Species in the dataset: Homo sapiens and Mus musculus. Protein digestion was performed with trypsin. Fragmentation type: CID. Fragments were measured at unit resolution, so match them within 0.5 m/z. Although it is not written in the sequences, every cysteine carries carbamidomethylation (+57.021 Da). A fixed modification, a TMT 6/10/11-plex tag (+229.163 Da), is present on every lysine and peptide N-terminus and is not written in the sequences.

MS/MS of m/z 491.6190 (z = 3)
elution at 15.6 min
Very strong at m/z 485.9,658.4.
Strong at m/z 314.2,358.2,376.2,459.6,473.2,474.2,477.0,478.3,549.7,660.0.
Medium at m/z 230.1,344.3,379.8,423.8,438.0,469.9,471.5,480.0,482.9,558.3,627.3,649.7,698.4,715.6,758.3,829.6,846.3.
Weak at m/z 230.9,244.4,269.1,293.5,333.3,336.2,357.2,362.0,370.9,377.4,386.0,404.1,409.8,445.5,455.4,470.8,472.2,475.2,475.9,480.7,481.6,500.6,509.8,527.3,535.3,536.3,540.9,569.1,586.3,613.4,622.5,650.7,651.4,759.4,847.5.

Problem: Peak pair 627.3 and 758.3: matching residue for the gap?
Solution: The residue mass of methionine (M) is 131.0, which matches the gap of 131.0.

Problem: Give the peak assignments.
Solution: prec-H2O^3 (485.9); b_7^2 (549.7); y_1 (376.2); y_3^2 (314.2); a_3 (558.3); y_4^2 (379.8); b_5^2 (423.8); y_3 (627.3); b_5 (846.3); y_4 (758.3); y_2-H2O (472.2); b_5 13C (847.5); y_4 13C (759.4); b_3 (586.3)

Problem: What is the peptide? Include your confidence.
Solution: RTVEMHNK [confident]

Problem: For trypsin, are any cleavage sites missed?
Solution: No cut occurred after R1, so the count is 1.

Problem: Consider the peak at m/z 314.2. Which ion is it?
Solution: The identity of the m/z 314.2 peak is y_3^2: the last 3 residues (HNK), charge 2+.